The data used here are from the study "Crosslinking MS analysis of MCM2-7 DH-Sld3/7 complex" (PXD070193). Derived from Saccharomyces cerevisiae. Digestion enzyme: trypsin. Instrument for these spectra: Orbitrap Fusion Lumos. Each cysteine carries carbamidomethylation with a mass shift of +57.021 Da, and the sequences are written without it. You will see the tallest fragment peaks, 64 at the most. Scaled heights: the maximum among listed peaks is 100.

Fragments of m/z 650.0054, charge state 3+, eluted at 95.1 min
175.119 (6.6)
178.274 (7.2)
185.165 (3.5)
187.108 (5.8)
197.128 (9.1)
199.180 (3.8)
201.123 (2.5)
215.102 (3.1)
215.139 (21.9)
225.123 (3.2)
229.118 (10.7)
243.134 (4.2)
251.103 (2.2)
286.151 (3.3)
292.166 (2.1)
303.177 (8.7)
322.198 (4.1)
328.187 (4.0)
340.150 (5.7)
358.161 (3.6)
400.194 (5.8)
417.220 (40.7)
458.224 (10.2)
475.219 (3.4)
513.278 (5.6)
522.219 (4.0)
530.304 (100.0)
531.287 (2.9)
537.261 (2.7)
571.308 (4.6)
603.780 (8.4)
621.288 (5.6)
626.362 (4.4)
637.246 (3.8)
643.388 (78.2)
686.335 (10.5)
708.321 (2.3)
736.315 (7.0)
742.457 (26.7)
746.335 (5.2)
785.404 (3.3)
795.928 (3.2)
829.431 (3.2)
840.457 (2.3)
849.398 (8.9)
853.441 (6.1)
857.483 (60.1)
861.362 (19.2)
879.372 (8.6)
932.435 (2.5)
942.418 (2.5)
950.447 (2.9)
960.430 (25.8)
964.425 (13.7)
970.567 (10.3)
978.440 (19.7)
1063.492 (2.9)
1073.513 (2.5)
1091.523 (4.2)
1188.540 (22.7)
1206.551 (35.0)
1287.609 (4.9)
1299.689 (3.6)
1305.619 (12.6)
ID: EIDYKDDVLDVILNQR (prob. 0.99)
Modifications: none; Calculated mass: 1946.9949 Da; Protein: DNA replication licensing factor MCM7 (MCM7, P38132); Residues: 131-146; Neutral mass: 1946.994 Da; Order taken from the database: E1-I2, Y4-K5
Matched peaks:
y1: 175.119
y2: 303.177
y3: 417.220
y4: 530.304
y5: 643.388
y5^2: 322.198
y6: 742.457
y7: 857.483
y8: 970.567
y11: 1299.689
y13^2: 795.928
y14^2: 853.441
b2: 243.134
b3: 358.161
b7: 879.372
b8: 978.440
b9: 1091.523
b10: 1206.551
b10^2: 603.780
b11: 1305.619
y2-NH3: 286.151
y3-NH3: 400.194
y4-NH3: 513.278
y5-NH3: 626.362
y7-NH3: 840.457
b2-H2O: 225.123
b3-H2O: 340.150
b6-H2O: 746.335
b7-H2O: 861.362
b8-H2O: 960.430
b9-H2O: 1073.513
b9-H2O^2: 537.261
b10-H2O: 1188.540
b11-H2O: 1287.609
a2: 215.139
a8: 950.447
internal-DV-CO: 187.108
internal-ID-CO: 201.123
internal-DV: 215.102
internal-ID: 229.118
internal-YK: 292.166
internal-DVL: 328.187
internal-KDDV: 458.224
internal-DYKD: 522.219